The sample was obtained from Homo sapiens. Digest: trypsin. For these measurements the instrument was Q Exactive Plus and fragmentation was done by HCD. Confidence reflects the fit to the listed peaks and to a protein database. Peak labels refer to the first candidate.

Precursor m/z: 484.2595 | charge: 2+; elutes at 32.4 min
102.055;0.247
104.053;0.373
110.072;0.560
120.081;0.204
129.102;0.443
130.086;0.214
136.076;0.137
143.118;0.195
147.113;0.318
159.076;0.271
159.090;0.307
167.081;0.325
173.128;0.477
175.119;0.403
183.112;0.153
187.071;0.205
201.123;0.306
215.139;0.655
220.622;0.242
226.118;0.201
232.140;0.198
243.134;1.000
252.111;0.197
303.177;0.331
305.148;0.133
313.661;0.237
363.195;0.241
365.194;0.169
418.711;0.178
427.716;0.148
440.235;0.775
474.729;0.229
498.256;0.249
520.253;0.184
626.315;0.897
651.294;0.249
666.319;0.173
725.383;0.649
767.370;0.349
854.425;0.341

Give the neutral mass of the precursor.
Result 966.504 Da; calc: (m/z − 1.00728) × 2.

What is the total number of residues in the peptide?
8 residues in total.

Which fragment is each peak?
175.119,y1 +R
232.140,y2 +G
303.177,y3 +A
440.235,y4 +H
220.622,y4^2
626.315,y5 +W
313.661,y5^2
725.383,y6 +V
363.195,y6^2
854.425,y7 +E
427.716,y7^2
243.134,b2 +LE
305.148,y5-NH3^2
418.711,y7-H2O^2
215.139,a2
102.055,imm E
110.072,imm H
159.090,imm W

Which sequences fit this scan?
LEVWHAGR, high

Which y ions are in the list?
y1, y2, y3, y4, y5, y6 and y7.

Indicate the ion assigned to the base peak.
Peak m/z 243.134 -> b2: the first 2 residues (LE), charge 1+.